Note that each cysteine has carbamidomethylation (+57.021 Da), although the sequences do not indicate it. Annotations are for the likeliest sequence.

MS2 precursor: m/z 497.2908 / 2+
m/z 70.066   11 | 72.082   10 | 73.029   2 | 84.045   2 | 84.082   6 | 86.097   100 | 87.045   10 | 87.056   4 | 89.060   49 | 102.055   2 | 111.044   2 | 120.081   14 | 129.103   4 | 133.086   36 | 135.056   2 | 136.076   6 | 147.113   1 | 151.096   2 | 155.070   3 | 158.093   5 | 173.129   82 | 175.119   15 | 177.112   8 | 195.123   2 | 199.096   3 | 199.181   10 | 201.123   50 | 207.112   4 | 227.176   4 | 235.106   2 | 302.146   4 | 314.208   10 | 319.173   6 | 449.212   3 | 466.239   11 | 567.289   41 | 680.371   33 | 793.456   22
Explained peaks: y1 +R (175.119); y3 +GS (319.173); y4 +F (466.239); y5 +T (567.289); y6 +L (680.371); y7 +L (793.456); b2 +SL (201.123); b3 +L (314.208); y1-NH3 (158.093); y3-NH3 (302.146); y4-NH3 (449.212); a2 (173.129); LL-CO internal (199.181); LL internal (227.176); immonium L/I (86.097); immonium F (120.081)
Peptide candidates:
#1 SLLLTFGSR: confident
PTMs: none
Elemental formula: C45H76N12O13
Precursor mass error: +1.6 ppm
Explained intensity: 71%
Backbone bonds with an ion: 6 of 8
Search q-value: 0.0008
Measured neutral mass: 992.567 Da
Stretches of unproven order: S1-L2, G7-S8

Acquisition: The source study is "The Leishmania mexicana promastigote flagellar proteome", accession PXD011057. The analysed material came from Leishmania mexicana MHOM/GT/2001/U1103. Sample conditions: run type: fraction series; time: promastigote stage; material: deflagellated cell bodies; extract: detergent-soluble (1% octylglucoside supernatant); fraction: gel slice 3. Peptides were produced with trypsin as the protease. Instrument for these spectra: Q Exactive.